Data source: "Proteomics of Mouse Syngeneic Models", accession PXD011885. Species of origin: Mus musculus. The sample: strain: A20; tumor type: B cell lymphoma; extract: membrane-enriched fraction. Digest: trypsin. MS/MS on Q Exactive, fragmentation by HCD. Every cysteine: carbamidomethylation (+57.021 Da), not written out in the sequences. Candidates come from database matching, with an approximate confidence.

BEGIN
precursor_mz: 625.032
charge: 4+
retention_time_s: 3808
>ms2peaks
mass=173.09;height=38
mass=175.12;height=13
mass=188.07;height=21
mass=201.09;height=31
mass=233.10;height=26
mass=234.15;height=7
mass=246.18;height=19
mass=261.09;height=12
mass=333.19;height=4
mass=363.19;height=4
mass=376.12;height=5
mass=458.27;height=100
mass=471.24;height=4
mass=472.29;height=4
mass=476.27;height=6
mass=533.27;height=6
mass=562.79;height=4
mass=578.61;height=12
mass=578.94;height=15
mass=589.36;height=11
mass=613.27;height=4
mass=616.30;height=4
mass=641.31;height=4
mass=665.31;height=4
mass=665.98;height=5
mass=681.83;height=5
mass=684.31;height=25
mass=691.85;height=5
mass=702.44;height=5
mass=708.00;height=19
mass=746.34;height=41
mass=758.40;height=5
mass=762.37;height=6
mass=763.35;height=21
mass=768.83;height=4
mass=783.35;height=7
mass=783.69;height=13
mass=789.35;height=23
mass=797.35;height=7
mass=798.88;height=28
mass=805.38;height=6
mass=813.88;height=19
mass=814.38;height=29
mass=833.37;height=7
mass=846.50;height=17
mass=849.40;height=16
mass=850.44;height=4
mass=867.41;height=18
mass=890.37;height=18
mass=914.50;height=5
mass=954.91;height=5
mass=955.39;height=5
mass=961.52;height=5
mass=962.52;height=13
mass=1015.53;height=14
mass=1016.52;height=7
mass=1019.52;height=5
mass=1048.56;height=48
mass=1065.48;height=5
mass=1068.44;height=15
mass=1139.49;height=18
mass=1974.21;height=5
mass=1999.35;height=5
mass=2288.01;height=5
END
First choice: MEDAGPYHAYVCSEASRDPSVR
How sure: 99%
Modifications: only the fixed ones
Molecular formula: C104H157N31O37S2
Calculated monoisotopic mass: 2496.0798 Da
Intensity explained: 51%
Backbone bonds with an ion: 12 of 21
Source protein: T-lymphocyte surface antigen Ly-9 (Ly9, Q01965)
Protein positions: 328-349
Protein's organism: Mus musculus
Measured neutral mass: 2496.099 Da
Assignments: internal-EA-28 (173.09); y1 (175.12); internal-EA (201.09); a2 (233.10); b2 (261.09); b3 (376.12); y4 (458.27); y15^3 (578.61); y15^3 isotope (578.94); y17^3 (665.31); y12^2 (681.83); y18^3 (684.31); y19^3 (708.00); y20^3 (746.34); y13^2 (763.35); y21^3 (789.35); y14^2 (798.88); y15^2 (867.41); y9 (1016.52)